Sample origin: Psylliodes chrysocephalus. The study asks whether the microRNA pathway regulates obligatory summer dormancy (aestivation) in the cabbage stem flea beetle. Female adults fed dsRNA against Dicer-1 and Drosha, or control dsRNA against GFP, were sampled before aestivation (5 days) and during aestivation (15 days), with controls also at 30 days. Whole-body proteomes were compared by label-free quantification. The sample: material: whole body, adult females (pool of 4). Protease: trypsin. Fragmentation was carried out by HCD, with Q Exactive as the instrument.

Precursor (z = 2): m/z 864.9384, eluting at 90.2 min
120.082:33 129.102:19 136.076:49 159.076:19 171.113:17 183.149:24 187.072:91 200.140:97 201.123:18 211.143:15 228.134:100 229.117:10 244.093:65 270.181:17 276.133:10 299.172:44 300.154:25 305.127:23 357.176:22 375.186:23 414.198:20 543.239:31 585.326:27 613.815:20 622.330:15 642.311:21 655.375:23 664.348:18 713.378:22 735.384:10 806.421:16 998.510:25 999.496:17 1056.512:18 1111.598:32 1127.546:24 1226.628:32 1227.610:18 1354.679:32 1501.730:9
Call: NLADEVKDLLDQIGEG [99%]
PTMs: none
Elemental formula: C73H121N19O29
Error: +2.6 ppm
Intensity explained: 64%
Bonds covered: 9 of 15
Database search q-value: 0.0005
Protein: Myosin heavy chain, muscle (PSYICH_LOCUS1747, A0A9P0CBR1)
Location: 1501-1516
Taxon: Psylliodes chrysocephalus
Measured neutral mass: 1727.862 Da
Specificity: one end was not made by the enzyme
Residues whose order the peaks leave open: N1-L2, K7-L9, I13-G16
Fragment matches: 171.113 = internal-IG, 187.072 = y2-H2O, 200.140 = a2, 201.123 = internal-EV-CO, 228.134 = b2, 229.117 = internal-EV, 244.093 = y3-H2O, 299.172 = b3, 300.154 = internal-LAD, 357.176 = y4-H2O, 375.186 = y4, 414.198 = b4, 543.239 = b5, 613.815 = b11++, 642.311 = b6, 998.510 = b9, 1111.598 = b10, 1226.628 = b11, 1354.679 = b12, 1501.730 = y14